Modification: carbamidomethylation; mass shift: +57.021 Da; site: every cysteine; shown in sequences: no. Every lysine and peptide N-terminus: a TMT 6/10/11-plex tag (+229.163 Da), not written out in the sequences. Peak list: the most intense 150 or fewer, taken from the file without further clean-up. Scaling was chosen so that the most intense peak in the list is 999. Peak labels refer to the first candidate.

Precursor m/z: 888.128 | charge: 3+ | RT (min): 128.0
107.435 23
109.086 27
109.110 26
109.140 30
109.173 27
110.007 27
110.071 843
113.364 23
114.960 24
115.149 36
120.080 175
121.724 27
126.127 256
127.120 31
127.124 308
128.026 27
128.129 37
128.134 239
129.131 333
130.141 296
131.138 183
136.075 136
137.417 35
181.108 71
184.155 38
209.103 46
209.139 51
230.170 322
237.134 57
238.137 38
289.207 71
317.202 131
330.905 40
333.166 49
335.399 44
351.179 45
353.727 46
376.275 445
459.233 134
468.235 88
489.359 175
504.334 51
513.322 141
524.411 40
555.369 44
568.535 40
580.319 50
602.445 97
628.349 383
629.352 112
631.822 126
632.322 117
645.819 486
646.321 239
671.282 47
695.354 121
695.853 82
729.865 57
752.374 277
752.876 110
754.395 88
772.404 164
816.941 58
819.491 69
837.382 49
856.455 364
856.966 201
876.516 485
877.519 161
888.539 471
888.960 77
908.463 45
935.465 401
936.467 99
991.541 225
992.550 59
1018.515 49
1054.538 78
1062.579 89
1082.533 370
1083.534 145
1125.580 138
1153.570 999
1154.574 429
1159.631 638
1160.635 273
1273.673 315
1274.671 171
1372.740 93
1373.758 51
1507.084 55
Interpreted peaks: y1 376.275; y2 489.359; y3 602.445; y5 819.491; y6 876.516; y7 991.541; y8 1062.579; y9 1159.631; y9++ 580.319; y10 1273.673; y11 1372.740; b1 317.202; b3 513.322; b4 628.349; b6 772.404; b7 935.465; b8 1082.533; b9 1153.570; b10++ 645.819; b11++ 695.354; b12++ 752.374; b6-H2O 754.395; a1 289.207; a8 1054.538; a9 1125.580; internal AH-CO 181.108; internal AH 209.103; internal HV-CO 209.139; internal HV 237.134; internal HVN 351.179; immonium H 110.071; immonium F 120.080; immonium Y 136.075; whole tag 230.170; reporter ion 126.127; reporter ion 127.120; reporter ion 127.124; reporter ion 128.129; reporter ion 128.134; reporter ion 129.131; reporter ion 130.141; reporter ion 131.138; b4 isotope 629.352; b10++ isotope 646.321; b11++ isotope 695.853; b12++ isotope 752.876; y6 isotope 877.519; b7 isotope 936.467; y7 isotope 992.550; b8 isotope 1083.534; b9 isotope 1154.574; y9 isotope 1160.635; y10 isotope 1274.671
Match: SPVN[Deamidated]GSYFAHVNPADGGCLLK
Confidence: almost certain
Modifications: deamidation on N4
Calculated monoisotopic mass: 2661.3627 Da
Intensity explained: 81%
Bonds covered: 17 of 20
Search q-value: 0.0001
Protein: Chromosome 11 open reading frame 54 (CD1H11orf54, A0ABI7XIT2)
Residues: 106-126
Species: Felis catus
Measured neutral mass: 2661.362 Da

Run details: This sample is of Felis catus origin. Proteins were cut into peptides with trypsin. Spectra were acquired on Orbitrap Fusion Lumos.